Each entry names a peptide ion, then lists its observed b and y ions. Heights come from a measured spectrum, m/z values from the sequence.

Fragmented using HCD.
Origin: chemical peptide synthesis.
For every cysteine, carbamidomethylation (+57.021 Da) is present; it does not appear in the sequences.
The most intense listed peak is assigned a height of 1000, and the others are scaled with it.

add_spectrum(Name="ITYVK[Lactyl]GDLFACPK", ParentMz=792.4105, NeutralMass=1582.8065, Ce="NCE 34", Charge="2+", data={244.166: (1000, "y2+"), 215.139: (505, "b2+"), 907.434: (379, "y8+"), 378.202: (304, "b3+"), 147.113: (286, "y1+"), 477.271: (94, "b4+"), 849.435: (45, "b7+")})

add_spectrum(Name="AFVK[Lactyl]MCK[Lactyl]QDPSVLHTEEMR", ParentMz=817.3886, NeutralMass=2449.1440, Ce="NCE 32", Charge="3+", data={219.113: (1000, "b2+"), 1198.589: (843, "y10+"), 599.798: (498, "y10++"), 802.351: (431, "y6+"), 915.435: (344, "y7+"), 943.961: (344, "b15++"), 665.292: (314, "y5+"), 306.159: (290, "y2+"), 175.119: (221, "y1+"), 1313.615: (203, "y11+"), 821.399: (185, "y13++"), 518.297: (175, "b4+"), 318.181: (161, "b3+"), 564.245: (155, "y4+"), 1441.674: (113, "y12+"), 657.311: (82, "y11++"), 649.338: (79, "b5+"), 1014.504: (76, "y8+"), 721.341: (72, "y12++"), 435.202: (68, "y3+"), 1101.536: (57, "y9+"), 551.271: (52, "y9++"), 458.221: (35, "y7++"), 1641.790: (33, "y13+"), 401.679: (27, "y6++"), 809.368: (13, "b6+"), 507.755: (9, "y8++"), 1073.003: (8, "b17++"), 824.907: (7, "b13++"), 1190.061: (5, "y18++"), 966.934: (4, "y15++"), 2015.957: (2, "b16+")})

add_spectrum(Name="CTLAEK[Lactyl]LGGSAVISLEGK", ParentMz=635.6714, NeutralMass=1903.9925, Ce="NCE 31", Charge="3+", data={533.293: (1000, "y5+"), 646.377: (988, "y6+"), 745.445: (705, "y7+"), 1017.557: (666, "y11+"), 204.134: (420, "y2+"), 960.536: (275, "y10+"), 816.483: (271, "y8+"), 333.177: (233, "y3+"), 903.515: (231, "y9+"), 446.261: (173, "y4+"), 501.750: (83, "b9++"), 473.239: (70, "b8++"), 1130.642: (70, "y12+"), 147.113: (57, "y1+"), 1002.492: (56, "b9+"), 945.471: (52, "b8+"), 446.207: (45, "b4+"), 323.692: (31, "y6++"), 388.186: (21, "b6++"), 444.728: (20, "b7++"), 665.882: (15, "y13++"), 408.745: (12, "y8++")})

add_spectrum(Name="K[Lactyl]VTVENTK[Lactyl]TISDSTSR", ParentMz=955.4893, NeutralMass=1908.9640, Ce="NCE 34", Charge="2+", data={1410.671: (1000, "y12+"), 1610.787: (925, "y14+"), 401.239: (812, "b3+"), 1281.628: (728, "y11+"), 300.192: (725, "b2+"), 652.290: (645, "y6+"), 866.421: (627, "y8+"), 450.231: (558, "y4+"), 1066.537: (542, "y9+"), 1509.739: (419, "y13+"), 1167.585: (400, "y10+"), 765.374: (272, "y7+"), 175.119: (218, "y1+"), 500.308: (97, "b4+"), 565.258: (97, "y5+"), 1709.855: (95, "y15+"), 363.199: (79, "y3+"), 262.151: (74, "y2+"), 629.350: (52, "b5+")})

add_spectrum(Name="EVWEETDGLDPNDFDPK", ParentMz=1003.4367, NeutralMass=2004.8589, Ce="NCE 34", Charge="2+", data={244.166: (1000, "y2+"), 832.384: (725, "y7+"), 229.118: (134, "b2+"), 506.261: (116, "y4+"), 147.113: (116, "y1+"), 947.411: (114, "y8+"), 544.240: (108, "b4+"), 415.198: (107, "b3+"), 359.193: (100, "y3+"), 1117.516: (91, "y10+"), 621.288: (69, "y5+"), 1232.543: (52, "y11+"), 1333.591: (32, "y12+"), 1060.495: (29, "y9+"), 946.379: (28, "b8+"), 735.331: (26, "y6+"), 673.283: (20, "b5+"), 1462.633: (18, "y13+")})

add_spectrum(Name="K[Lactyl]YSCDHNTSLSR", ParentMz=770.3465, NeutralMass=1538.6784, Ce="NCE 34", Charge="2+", data={814.417: (1000, "y7+"), 677.358: (574, "y6+"), 451.219: (461, "b3+"), 929.444: (438, "y8+"), 563.315: (408, "y5+"), 175.119: (378, "y1+"), 462.267: (319, "y4+"), 262.151: (265, "y2+"), 364.187: (215, "b2+"), 375.235: (206, "y3+"), 407.712: (131, "y7++")})

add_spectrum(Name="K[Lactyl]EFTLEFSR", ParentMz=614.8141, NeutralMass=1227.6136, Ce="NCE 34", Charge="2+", data={899.462: (1000, "y7+"), 752.394: (385, "y6+"), 1028.505: (348, "y8+"), 330.166: (269, "b2+"), 651.346: (220, "y5+"), 538.262: (163, "y4+"), 409.219: (144, "y3+"), 175.119: (113, "y1+"), 477.234: (108, "b3+"), 262.151: (56, "y2+"), 967.477: (51, "b7+"), 578.282: (14, "b4+"), 820.409: (6, "b6+")})